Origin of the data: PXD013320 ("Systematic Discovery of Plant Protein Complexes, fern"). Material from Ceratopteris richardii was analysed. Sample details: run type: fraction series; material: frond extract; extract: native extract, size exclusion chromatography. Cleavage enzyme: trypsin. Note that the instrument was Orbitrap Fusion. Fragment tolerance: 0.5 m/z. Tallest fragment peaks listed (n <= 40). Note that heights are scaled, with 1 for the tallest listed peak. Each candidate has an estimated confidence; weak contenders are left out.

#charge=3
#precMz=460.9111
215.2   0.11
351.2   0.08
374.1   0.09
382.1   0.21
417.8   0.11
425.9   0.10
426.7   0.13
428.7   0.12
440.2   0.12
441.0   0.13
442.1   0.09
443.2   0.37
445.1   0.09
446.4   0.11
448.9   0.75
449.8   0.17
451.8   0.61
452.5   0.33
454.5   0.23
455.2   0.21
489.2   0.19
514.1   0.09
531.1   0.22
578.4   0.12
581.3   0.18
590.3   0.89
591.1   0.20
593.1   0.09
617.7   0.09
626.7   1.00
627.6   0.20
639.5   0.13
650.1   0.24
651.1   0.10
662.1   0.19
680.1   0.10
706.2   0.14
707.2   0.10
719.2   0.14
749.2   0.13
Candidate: KPFGTMETDVKK - 99%
PTMs: none
Chemical formula: C61H101N15O19S
Calculated mass: 1379.7119 Da
Bonds covered: 7 of 11
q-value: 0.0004
Protein's organism: Ceratopteris richardii
Precursor neutral mass: 1379.711 Da
What each peak is:
626.7 → y11++
590.3 → y5
531.1 → b5
591.1 → y5 isotope
662.1 → b6
489.2 → y4
719.2 → y6
578.4 → y10++
425.9 → y7++
514.1 → b5-NH3
617.7 → b11++ or y11-H2O++
374.1 → y3